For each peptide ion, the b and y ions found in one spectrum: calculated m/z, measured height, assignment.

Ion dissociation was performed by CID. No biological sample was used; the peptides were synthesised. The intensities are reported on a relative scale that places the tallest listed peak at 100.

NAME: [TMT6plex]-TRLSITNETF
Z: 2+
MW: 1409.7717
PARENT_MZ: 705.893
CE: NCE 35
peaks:
267.1339=5 y(2)
331.2179=1 b(1)
400.7632=3 b(5)++
451.2870=4 b(6)++
487.3190=4 b(2)
508.3085=15 b(7)++
572.8298=100 b(8)++
600.4031=3 b(3)
611.2672=1 y(5)
623.3536=49 b(9)++
687.4351=6 b(4)
800.5192=8 b(5)
901.5668=5 b(6)
1015.6097=8 b(7)
1080.5684=2 y(9)
1144.6523=13 b(8)
1245.7001=2 b(9)
$$$$

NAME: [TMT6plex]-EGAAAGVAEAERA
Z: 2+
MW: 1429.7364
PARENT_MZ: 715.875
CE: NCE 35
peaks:
246.1561=18 y(2)
323.6614=2 y(6)++
359.2128=39 b(1)
375.1987=12 y(3)
401.7063=2 y(8)++
416.2343=23 b(2)
446.2358=69 y(4)
487.2714=52 b(3)
558.3085=63 b(4)
575.2784=10 y(5)
629.3456=55 b(5)
646.3155=23 y(6)
671.3516=100 b(12)++
686.3671=74 b(6)
745.3839=8 y(7)
785.4355=88 b(7)
802.4053=51 y(8)
856.4726=54 b(8)
873.4424=54 y(9)
944.4796=49 y(10)
985.5152=93 b(9)
1015.5167=17 y(11)
1056.5522=21 b(10)
1072.5382=88 y(12)
1185.5948=38 b(11)
$$$$

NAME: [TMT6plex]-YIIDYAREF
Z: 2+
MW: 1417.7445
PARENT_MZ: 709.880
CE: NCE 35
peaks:
393.2336=15 b(1)
451.2299=1 y(3)
506.3176=13 b(2)
522.2671=2 y(4)
562.8187=18 b(7)++
619.4017=10 b(3)
627.3400=23 b(8)++
685.3304=100 y(5)
734.4286=95 b(4)
800.3574=5 y(6)
897.4919=9 b(5)
913.4414=11 y(7)
968.5291=7 b(6)
1026.5255=12 y(8)
$$$$

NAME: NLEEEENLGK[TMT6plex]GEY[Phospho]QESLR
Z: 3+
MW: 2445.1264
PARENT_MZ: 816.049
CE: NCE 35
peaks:
288.2030=1 y(2)
357.1768=3 b(3)
375.2350=4 y(3)
438.1866=1 y(6)++
486.2195=5 b(4)
502.7079=4 y(7)++
504.2776=6 y(4)
531.2186=13 y(8)++
615.2620=8 b(5)
632.3362=6 y(5)
693.3591=26 b(10)++
709.8475=11 y(9)++
721.8699=6 b(11)++
738.3583=100 y(10)++
744.3046=12 b(6)
786.3912=32 b(12)++
794.9003=72 y(11)++
851.9218=14 y(12)++
858.3476=7 b(7)
875.3658=11 y(6)
907.9060=16 b(13)++
916.4431=16 y(13)++
971.4316=23 b(8)
980.9644=9 y(14)++
1004.4084=7 y(7)
1028.4531=7 b(9)
1036.4565=27 b(15)++
1045.4857=28 y(15)++
1061.4299=41 y(8)
1079.9725=5 b(16)++
1110.0070=42 y(16)++
1136.5146=6 b(17)++
1166.5490=1 y(17)++
1385.7109=3 b(10)
1475.7094=5 y(10)
$$$$

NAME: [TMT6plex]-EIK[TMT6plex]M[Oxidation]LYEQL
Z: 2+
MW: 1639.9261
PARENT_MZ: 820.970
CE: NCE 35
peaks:
359.2128=6 b(1)
472.2969=4 b(2)
488.7987=8 b(4)++
545.3408=11 b(5)++
552.2664=2 y(4)
626.8724=20 b(6)++
641.8676=1 y(8)++
665.3505=2 y(5)
691.3937=42 b(7)++
755.4230=100 b(8)++
812.3859=25 y(6)
829.5547=5 b(3)
976.5901=4 b(4)
1089.6742=4 b(5)
1169.6438=6 y(7)
1252.7375=4 b(6)
1282.7278=4 y(8)
1381.7802=3 b(7)
$$$$

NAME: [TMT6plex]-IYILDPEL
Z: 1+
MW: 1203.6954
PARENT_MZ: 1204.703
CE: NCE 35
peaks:
343.2543=2 b(1)
506.3176=11 b(2)
619.4017=15 b(3)
732.4857=14 b(4)
847.5127=100 b(5)
862.4557=1 y(7)
1073.6080=10 b(7)
$$$$

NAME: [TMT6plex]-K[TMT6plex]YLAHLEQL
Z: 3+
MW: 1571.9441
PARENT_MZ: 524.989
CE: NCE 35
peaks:
260.1605=7 y(2)
467.8099=10 b(4)++
536.3394=40 b(5)++
592.8814=31 b(6)++
657.4027=100 b(7)++
721.4320=10 b(8)++
$$$$

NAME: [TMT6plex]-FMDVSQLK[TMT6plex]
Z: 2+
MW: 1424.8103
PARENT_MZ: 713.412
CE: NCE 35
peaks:
376.2757=19 y(1)
377.2386=17 b(1)
489.3598=12 y(2)
508.2791=9 b(2)
525.2968=3 y(7)++
617.4184=7 y(3)
623.3060=100 b(3)
722.3745=10 b(4)
803.5188=73 y(5)
809.4065=7 b(5)
918.5458=16 y(6)
937.4651=11 b(6)
1049.5863=18 y(7)
1050.5492=19 b(7)
$$$$

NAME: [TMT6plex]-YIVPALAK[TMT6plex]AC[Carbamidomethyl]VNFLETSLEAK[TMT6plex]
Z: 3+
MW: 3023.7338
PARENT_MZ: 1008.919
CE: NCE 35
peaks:
376.2757=13 y(1)
393.2336=36 b(1)
447.3128=25 y(2)
506.3176=57 b(2)
576.3555=15 y(3)
605.3860=76 b(3)
657.9311=16 b(8)++
689.4395=12 y(4)
690.8823=3 y(10)++
693.4497=12 b(9)++
702.4388=1 b(4)
773.4759=42 b(5)
776.4716=19 y(5)
822.9992=28 b(11)++
877.5192=33 y(6)
880.0207=40 b(12)++
886.5599=10 b(6)
953.5549=22 b(13)++
957.5970=15 b(7)
1010.0969=6 b(14)++
1034.5792=10 y(14)++
1070.0978=9 y(15)++
1074.6182=43 b(15)++
1119.6459=21 y(8)
1125.1421=18 b(16)++
1126.6399=9 y(16)++
1162.1584=4 y(17)++
1168.6581=7 b(17)++
1210.6848=100 y(18)++
1225.2001=4 b(18)++
1260.2190=30 y(19)++
1266.7142=15 y(9)
1289.7214=51 b(19)++
1314.8550=3 b(8)
1316.7610=48 y(20)++
1325.2400=21 b(20)++
1380.7572=22 y(10)
1385.8921=3 b(9)
1479.8257=7 y(11)
1545.9227=3 b(10)
1639.8563=12 y(12)
1644.9911=4 b(11)
1710.8934=12 y(13)
$$$$

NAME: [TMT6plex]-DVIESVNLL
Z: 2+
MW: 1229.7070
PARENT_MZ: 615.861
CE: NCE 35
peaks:
245.1860=12 y(2)
359.2289=37 y(3)
545.3293=25 y(5)
557.3496=37 b(3)
674.3719=12 y(6)
686.3922=50 b(4)
773.4243=25 b(5)
872.4927=100 b(6)
986.5356=100 b(7)
$$$$